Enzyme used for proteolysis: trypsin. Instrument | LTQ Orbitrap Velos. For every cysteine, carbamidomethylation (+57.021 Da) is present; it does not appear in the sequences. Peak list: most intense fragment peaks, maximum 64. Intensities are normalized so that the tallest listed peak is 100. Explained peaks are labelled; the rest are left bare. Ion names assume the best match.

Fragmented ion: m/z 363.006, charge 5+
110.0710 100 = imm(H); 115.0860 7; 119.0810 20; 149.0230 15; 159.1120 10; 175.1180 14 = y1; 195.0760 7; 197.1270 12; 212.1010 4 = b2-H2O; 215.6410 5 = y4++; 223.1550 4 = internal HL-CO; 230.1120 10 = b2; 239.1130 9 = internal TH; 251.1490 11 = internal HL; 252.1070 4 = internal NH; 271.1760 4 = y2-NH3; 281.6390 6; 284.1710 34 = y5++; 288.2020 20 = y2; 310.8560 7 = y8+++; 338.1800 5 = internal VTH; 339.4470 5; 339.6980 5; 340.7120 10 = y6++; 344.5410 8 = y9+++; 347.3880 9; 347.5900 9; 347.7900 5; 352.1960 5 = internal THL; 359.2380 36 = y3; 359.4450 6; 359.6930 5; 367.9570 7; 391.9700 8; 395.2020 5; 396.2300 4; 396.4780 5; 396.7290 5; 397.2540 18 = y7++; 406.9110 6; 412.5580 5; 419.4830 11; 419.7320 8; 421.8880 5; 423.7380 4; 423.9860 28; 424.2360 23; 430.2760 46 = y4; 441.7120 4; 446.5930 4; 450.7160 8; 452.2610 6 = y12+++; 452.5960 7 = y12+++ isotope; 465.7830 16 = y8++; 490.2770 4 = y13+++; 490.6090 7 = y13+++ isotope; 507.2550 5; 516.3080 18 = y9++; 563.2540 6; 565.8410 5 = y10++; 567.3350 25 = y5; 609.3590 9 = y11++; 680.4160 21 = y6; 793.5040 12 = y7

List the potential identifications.
TQLNHSVTHLLHAALR
Estimated confidence: confident

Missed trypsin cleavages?
Count: 0.